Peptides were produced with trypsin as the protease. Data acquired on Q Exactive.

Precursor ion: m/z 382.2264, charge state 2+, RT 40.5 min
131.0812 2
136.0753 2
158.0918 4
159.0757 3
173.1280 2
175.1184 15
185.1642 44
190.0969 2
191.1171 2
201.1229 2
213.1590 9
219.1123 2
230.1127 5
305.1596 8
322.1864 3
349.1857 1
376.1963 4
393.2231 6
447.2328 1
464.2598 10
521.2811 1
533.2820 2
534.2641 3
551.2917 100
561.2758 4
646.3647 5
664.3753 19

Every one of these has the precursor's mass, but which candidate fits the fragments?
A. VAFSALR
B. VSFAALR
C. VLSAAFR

VLSAAFR, listed as C.

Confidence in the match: 99%
Fragment matches: 131.0812 = int(SA-CO); 158.0918 = y1-NH3; 159.0757 = int(SA); 173.1280 = int(LS-CO); 175.1184 = y1; 185.1642 = a2; 191.1171 = int(AF-CO); 201.1229 = int(LS); 213.1590 = b2; 219.1123 = int(AF); 230.1127 = int(SAA); 305.1596 = y2-NH3; 322.1864 = y2; 376.1963 = y3-NH3; 393.2231 = y3; 447.2328 = y4-NH3; 464.2598 = y4; 533.2820 = y5-H2O; 534.2641 = y5-NH3; 551.2917 = y5; 646.3647 = y6-H2O; 664.3753 = y6